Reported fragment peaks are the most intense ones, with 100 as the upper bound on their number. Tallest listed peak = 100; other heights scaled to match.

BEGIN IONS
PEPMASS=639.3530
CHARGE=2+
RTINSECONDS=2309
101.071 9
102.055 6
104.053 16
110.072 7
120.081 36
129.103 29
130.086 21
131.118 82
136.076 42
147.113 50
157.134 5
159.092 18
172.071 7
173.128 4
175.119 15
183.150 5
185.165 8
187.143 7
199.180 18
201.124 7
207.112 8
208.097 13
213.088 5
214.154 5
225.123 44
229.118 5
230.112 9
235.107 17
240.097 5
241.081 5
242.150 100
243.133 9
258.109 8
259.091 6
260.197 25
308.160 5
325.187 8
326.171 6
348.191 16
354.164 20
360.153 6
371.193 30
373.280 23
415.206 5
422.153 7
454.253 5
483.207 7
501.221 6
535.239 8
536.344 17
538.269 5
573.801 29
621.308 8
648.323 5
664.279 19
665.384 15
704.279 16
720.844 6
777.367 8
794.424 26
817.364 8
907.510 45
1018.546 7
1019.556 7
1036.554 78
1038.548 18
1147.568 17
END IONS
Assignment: LQELEEYIIK (99%)
Molecular formula: C59H96N12O19
Cleavages seen: 8 of 9
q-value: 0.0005
Precursor neutral mass: 1276.691 Da
Stretches of unproven order: L1-Q2
Assignments: 101.07 [immonium Q] | 102.06 [immonium E] | 129.10 [y1-H2O] | 130.09 [y1-NH3] | 136.08 [immonium Y] | 147.11 [y1] | 214.15 [a2] | 225.12 [b2-NH3] | 230.11 [internal QE-CO] | 240.10 [internal QE-H2O] | 241.08 [internal EE-H2O] | 242.15 [b2] | 243.13 [internal EL] | 258.11 [internal QE] | 259.09 [internal EE] | 260.20 [y2] | 354.16 [b3-NH3] | 371.19 [b3] | 373.28 [y3] | 422.15 [internal EEY] | 501.22 [internal ELEE] | 535.24 [internal LEEY] | 536.34 [y4] | 573.80 [y9-H2O²⁺] | 665.38 [y5] | 794.42 [y6] | 907.51 [y7] | 1018.55 [y8-H2O] | 1019.56 [y8-H2O+i] | 1036.55 [y8]

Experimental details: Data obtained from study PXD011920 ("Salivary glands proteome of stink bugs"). The sample: material: salivary glands (mature females); extract: soluble protein, trypsin digest. Enzymatic digestion was performed using trypsin. Instrument of acquisition: Q Exactive Plus.